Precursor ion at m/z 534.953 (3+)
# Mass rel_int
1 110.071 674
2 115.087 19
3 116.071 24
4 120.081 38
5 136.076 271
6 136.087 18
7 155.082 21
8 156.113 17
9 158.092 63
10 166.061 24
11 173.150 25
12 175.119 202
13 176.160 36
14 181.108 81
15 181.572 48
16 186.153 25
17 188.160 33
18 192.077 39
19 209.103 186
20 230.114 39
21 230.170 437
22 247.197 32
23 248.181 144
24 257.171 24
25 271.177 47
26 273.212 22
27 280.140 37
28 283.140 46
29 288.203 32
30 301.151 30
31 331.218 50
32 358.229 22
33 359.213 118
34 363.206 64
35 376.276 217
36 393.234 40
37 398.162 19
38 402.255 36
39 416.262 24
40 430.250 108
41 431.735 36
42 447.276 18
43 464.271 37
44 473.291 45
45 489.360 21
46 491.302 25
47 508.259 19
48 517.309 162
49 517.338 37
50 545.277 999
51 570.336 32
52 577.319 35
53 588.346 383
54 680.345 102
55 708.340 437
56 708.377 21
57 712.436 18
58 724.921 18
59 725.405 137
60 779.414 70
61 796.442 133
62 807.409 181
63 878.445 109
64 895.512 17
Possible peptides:
* (+229.16)-EADYVAHATQLR (99%)
Mods: a TMT 6/10/11-plex tag on the N-terminus | Chemical formula: C67[13C]4H112N19[15N]O22 | Explained intensity: 82% | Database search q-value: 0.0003 | Protein's organism: Mus musculus | Measured neutral mass: 1601.837 Da
Explained peaks: 175.119 is y1, 288.203 is y2, 416.262 is y3, 517.309 is y4, 588.346 is y5, 725.405 is y6, 363.206 is y6(2+), 796.442 is y7, 895.512 is y8, 359.213 is b1, 430.250 is b2, 545.277 is b3, 708.340 is b4, 807.409 is b5, 878.445 is b6, 508.259 is b7(2+), 158.092 is y1-NH3, 271.177 is y2-NH3, 570.336 is y5-H2O, 708.377 is y6-NH3, 779.414 is y7-NH3, 331.218 is a1, 402.255 is a2, 680.345 is a4, 181.108 is int. AH-CO, 209.103 is int. AH, 230.114 is int. TQ, 280.140 is int. AHA, 283.140 is int. ATQ-H2O, 301.151 is int. ATQ, 110.071 is imm(H), 136.076 is imm(Y), 230.170 is cleaved tag

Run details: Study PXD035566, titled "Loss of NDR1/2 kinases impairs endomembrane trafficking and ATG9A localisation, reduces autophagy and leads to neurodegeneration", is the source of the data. The sample was sourced from Mus musculus. Sample details: strain: C57BL/6J background; material: hippocampus; time: postnatal day 20; extract: total proteome (phospho-enrichment flow-through), high-pH reversed-phase fraction; tmt mix: 5 control and 5 Ndr1/2 double knockout hippocampi; fraction: high-pH fraction 4. Proteins were cut into peptides with trypsin. Mass spectrometer: Orbitrap Eclipse. Fragmentation method: HCD.